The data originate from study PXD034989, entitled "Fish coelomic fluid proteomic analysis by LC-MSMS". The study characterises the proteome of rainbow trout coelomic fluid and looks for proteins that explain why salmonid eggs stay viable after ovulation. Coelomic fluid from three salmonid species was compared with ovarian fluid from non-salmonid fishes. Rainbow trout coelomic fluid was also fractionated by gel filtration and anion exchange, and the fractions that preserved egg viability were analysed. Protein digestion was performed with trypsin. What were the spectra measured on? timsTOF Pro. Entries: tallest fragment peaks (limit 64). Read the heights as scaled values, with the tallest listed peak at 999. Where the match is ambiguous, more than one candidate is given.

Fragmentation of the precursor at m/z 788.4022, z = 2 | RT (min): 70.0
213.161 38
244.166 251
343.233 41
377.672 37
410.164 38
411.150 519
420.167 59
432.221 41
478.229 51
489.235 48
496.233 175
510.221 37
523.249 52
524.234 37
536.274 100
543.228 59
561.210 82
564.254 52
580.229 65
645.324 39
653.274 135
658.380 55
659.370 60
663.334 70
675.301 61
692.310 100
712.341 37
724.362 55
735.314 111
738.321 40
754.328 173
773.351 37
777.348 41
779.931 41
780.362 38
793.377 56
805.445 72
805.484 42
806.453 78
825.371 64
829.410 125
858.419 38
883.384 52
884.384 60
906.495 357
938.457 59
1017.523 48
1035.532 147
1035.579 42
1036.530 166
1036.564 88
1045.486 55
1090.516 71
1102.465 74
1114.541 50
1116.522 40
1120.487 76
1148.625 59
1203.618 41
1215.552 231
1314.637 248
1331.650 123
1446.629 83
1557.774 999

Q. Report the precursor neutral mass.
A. Taking the proton mass 1.00728 off the m/z and then multiplying by 2 gives 1574.790 Da.

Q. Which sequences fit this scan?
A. {"QPSDIETFSDIVPK": 0.99}

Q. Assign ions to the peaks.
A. 244.17 [y2] | 343.23 [y3] | 658.38 [y6] | 805.45 [y7] | 906.50 [y8] | 1035.53 [y9] | 1148.63 [y10] | 724.36 [y13²⁺] | 1120.49 [b10] | 1017.52 [y9-H2O] | 410.16 [b4-H2O] | 411.15 [b4-NH3] | 523.25 [b5-H2O] | 524.23 [b5-NH3] | 653.27 [b6-NH3] | 754.33 [b7-NH3] | 1102.47 [b10-H2O] | 1215.55 [b11-H2O] | 1314.64 [b12-H2O] | 213.16 [internal IV] | 1036.53 [y9 13C]

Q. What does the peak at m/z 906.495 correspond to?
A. For m/z 906.495, the assignment is y8: the last 8 residues (TFSDIVPK), charge 1+.

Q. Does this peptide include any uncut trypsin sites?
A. Missed cleavages: none.